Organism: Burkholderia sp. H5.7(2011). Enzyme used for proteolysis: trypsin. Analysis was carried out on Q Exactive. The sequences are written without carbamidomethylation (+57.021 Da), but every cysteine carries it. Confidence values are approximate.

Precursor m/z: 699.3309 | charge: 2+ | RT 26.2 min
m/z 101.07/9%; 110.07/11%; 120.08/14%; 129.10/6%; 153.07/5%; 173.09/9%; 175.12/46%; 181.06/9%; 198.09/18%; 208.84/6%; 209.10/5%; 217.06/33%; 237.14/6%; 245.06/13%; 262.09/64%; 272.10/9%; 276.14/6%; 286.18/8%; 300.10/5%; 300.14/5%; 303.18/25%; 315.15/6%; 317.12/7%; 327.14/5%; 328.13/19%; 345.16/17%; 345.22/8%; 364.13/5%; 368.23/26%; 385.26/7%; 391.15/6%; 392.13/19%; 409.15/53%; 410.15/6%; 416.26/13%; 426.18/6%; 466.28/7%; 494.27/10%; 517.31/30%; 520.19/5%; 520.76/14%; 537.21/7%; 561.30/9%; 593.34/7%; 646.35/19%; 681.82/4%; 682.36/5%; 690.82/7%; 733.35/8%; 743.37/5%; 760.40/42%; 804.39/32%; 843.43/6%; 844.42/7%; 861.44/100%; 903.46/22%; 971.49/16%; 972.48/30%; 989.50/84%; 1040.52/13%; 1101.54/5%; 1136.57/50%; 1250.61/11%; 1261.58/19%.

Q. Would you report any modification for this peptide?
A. Yes. Modification list: oxidation on M1.

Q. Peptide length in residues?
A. It contains 11 residues.

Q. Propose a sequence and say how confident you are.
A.
- M[Oxidation]NFQTNETIQR (0.99)

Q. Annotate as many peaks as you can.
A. 861.44: y7 | 989.50: y8 | 262.09: b2 | 409.15: b3 | 1136.57: y9 | 175.12: y1 | 760.40: y6 | 972.48: y8-NH3 | 517.31: y4 | 303.18: y2 | 646.35: y5 | 392.13: b3-NH3 | 198.09: b2-CH4SO | 345.16: b3-CH4SO | 971.49: y8-H2O | 120.08: imm. F | 245.06: b2-NH3 | 416.26: y3 | 1250.61: y10 | 101.07: imm. Q | 690.82: precursor-NH3^2 | 844.42: y7-NH3 | 537.21: b4 | 843.43: y7-H2O | 276.14: int FQ | 391.15: b3-H2O | 520.19: b4-NH3 | 743.37: y6-NH3

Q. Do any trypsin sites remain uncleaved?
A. Zero missed sites.

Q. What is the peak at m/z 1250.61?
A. The ion at m/z 1250.61 is y10, corresponding to the last 10 residues (NFQTNETIQR), charge 1+.

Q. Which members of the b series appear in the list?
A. b2, b3 and b4.

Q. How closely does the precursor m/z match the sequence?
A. Computed m/z 699.3275, giving +4.8 ppm error.